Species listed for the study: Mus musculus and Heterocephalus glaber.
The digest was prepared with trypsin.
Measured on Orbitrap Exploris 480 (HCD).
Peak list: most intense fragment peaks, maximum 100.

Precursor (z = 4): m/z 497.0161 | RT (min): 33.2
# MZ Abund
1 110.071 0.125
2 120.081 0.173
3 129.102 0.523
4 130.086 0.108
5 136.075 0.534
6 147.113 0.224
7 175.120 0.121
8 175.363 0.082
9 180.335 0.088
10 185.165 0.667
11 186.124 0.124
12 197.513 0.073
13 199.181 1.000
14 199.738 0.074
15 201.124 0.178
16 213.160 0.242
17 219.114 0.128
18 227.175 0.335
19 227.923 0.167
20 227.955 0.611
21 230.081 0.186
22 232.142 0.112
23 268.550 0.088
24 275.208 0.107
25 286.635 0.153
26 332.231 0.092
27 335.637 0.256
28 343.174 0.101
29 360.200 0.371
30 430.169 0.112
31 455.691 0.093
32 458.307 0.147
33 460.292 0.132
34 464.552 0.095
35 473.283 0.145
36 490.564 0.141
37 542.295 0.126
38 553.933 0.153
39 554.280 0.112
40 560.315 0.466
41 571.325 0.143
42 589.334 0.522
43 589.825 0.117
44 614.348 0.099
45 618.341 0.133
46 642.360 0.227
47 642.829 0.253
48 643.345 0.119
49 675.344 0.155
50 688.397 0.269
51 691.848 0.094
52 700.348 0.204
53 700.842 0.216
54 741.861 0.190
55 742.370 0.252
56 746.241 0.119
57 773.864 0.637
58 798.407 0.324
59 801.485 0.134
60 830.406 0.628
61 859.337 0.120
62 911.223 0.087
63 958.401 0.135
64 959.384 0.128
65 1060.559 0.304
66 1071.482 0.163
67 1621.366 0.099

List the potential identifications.
IIVLM(ox)DSHGSDLVEQGKK - 0.99

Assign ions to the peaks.
y1 at 147.113; y2 at 275.208; y3 at 332.231; y4 at 460.292; y5 at 589.334; y6 at 688.397; y7 at 801.485; y10 at 1060.559; y12^2+ at 642.829; y13^2+ at 700.348; y14^2+ at 773.864; y15^2+ at 830.406; y15^3+ at 553.933; b2 at 227.175; y1-18 at 129.102; y1-17 at 130.086; y5-18 at 571.325; y14-64^2+ at 741.861; y15-64^2+ at 798.407; a2 at 199.181; internal-IVLM(ox) at 473.283; imm H at 110.071

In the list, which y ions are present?
y1, y2, y3, y4, y5, y6, y7, y10, y12, y13, y14 and y15.

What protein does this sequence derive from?
Long-chain-fatty-acid--CoA ligase (GW7_02717, G5BGG4, Heterocephalus glaber), residues 223 to 240 (shared; other genes: 1).

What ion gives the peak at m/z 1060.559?
That peak, m/z 1060.559, is y10: the last 10 residues (GSDLVEQGKK), charge 1+.

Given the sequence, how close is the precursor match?
m/z calculated: 497.0148. Resulting error: +2.7 ppm.